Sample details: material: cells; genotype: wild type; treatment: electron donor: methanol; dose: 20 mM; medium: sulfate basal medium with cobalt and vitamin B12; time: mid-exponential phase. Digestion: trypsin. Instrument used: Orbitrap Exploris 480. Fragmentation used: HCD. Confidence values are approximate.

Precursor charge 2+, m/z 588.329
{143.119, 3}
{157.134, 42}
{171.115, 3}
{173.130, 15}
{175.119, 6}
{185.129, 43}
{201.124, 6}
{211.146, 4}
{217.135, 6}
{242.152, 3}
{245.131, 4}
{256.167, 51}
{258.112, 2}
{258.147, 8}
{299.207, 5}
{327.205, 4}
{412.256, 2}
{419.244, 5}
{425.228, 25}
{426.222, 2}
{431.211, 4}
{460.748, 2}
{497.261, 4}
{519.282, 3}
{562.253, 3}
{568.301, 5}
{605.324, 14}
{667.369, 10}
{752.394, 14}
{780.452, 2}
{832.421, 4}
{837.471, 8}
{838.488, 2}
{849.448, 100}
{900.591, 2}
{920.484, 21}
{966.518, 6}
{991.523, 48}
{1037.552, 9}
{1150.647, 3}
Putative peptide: ALAAPFWMLR, probability 0.99
Molecular formula: C57H86N14O11S | Calculated monoisotopic mass: 1174.6321 Da | Explained intensity: 79% | Bond coverage: 7 of 9 | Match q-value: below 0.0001 | Order not shown by the fragments: A1-L2, M8-L9
Peak annotations: 849.448 [y6], 256.167 [b3], 991.523 [y8], 185.129 [b2], 157.134 [a2], 425.228 [y6 2+], 920.484 [y7], 605.324 [y4], 752.394 [y5], 175.119 [y1], 217.135 [internal PF-CO], 299.207 [a4], 419.244 [y3], 245.131 [internal PF], 327.205 [b4], 431.211 [internal PFW], 832.421 [y6-NH3], 562.253 [internal PFWM], 460.748 [y7 2+]